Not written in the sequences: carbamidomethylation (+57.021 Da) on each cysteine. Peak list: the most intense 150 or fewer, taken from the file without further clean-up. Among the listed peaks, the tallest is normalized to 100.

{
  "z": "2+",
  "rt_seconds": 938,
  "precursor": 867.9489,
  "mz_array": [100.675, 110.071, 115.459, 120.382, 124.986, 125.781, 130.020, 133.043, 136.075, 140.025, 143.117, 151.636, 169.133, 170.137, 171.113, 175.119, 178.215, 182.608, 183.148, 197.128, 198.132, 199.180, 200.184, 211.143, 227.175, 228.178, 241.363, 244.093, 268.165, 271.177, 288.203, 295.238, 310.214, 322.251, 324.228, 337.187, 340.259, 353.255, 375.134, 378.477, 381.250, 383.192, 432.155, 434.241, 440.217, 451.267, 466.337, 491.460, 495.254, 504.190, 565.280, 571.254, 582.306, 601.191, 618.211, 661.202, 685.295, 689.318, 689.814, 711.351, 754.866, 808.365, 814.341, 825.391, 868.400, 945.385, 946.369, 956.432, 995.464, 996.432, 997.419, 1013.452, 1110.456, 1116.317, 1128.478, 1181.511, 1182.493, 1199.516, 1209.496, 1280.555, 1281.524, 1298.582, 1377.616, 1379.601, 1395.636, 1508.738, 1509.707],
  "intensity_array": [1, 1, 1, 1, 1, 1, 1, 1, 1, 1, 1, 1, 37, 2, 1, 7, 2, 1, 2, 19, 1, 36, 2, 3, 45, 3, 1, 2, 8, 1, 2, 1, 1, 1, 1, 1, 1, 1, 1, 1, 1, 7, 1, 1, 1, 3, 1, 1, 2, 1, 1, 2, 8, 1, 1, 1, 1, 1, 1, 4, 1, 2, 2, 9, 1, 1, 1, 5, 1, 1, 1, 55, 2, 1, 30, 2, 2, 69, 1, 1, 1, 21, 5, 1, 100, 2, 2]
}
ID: LLIPVADGMNEMYLR (0.99)
Monoisotopic mass: 1733.8844 Da; Error: -0.7 ppm; Matched intensity: 94%; Backbone bonds with an ion: 13 of 14; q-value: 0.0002; Order not shown by the fragments: none
Fragment ions: y1 175.119; y2 288.203; y3 451.267; y4 582.306; y5 711.351; y6 825.391; y7 956.432; y8 1013.452; y9 1128.478; y10 1199.516; y11 1298.582; y12 1395.636; y13²⁺ 754.866; b2 227.175; b3 340.259; y2-NH3 271.177; y3-NH3 434.241; y4-NH3 565.280; y6-NH3 808.365; y8-NH3 996.432; y10-H2O 1181.511; y10-NH3 1182.493; y12-H2O 1377.616; y12-H2O²⁺ 689.318; b3-H2O 322.251; a2 199.180; int VA-CO 143.117; int PV-CO 169.133; int VA 171.113; int IP-CO 183.148; int PV 197.128; int IP 211.143; int NE 244.093; int PVA 268.165; int IPV 310.214; int LIP 324.228; int MNE 375.134; int IPVA 381.250; int PVAD 383.192; int GMNE 432.155; int PVADGM 571.254; immonium Y 136.075; int PV-CO isotope 170.137; int PV isotope 198.132; a2 isotope 200.184; b2 isotope 228.178; y12-H2O²⁺ isotope 689.814

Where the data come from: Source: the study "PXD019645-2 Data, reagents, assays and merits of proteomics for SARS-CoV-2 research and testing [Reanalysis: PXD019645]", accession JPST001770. The proteins were cleaved with trypsin. Instrument | Orbitrap Fusion Lumos.